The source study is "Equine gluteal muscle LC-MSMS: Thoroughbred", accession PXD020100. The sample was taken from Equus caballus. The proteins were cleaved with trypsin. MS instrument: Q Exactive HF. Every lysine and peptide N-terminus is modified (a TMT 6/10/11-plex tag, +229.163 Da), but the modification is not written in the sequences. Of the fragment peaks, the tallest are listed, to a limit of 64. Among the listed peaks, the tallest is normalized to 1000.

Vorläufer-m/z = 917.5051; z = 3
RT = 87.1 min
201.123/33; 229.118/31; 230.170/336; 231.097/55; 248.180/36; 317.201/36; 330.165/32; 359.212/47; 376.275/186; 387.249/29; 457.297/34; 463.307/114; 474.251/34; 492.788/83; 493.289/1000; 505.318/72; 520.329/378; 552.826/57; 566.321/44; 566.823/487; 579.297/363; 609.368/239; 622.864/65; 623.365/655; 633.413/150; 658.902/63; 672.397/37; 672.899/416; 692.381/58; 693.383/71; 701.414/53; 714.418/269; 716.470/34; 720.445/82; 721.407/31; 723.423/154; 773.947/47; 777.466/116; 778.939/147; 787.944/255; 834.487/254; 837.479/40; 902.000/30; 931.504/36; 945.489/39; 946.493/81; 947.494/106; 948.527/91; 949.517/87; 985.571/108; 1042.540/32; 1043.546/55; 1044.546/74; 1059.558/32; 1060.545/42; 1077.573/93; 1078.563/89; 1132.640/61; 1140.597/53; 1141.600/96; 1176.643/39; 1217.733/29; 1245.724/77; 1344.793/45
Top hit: EKGPDFLVTEVENGGSLGSK
Chance of being right: 0.99
PTMs: only the fixed ones | Elemental formula: C113[13C]12H203N26[15N]3O39 | Error: -6.2 ppm | Intensity explained: 74% | Backbone bonds with an ion: 18 of 19 | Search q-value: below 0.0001 | Source protein: Pyruvate kinase (PKM, A0A3Q2I196) | Residues: 253-272 | Taxon: Equus caballus | Order taken from the database: P4-D5
Assignments: 376.28 [y1], 463.31 [y2], 520.33 [y3], 633.41 [y4], 720.45 [y5], 777.47 [y6], 834.49 [y7], 948.53 [y8], 1077.57 [y9], 1176.64 [y10], 359.21 [b1], 716.47 [b2], 387.25 [b3++], 985.57 [b5], 493.29 [b5++], 1132.64 [b6], 566.82 [b6++], 1245.72 [b7], 623.37 [b7++], 1344.79 [b8], 672.90 [b8++], 723.42 [b9++], 787.94 [b10++], 837.48 [b11++], 902.00 [b12++], 1059.56 [b16++], 931.50 [y8-NH3], 1060.55 [y9-NH3], 714.42 [b9-H2O++], 778.94 [b10-H2O++], 1217.73 [a7], 201.12 [int. VT], 229.12 [int. EV], 231.10 [int. TE], 330.17 [int. VTE], 230.17 [cleaved tag]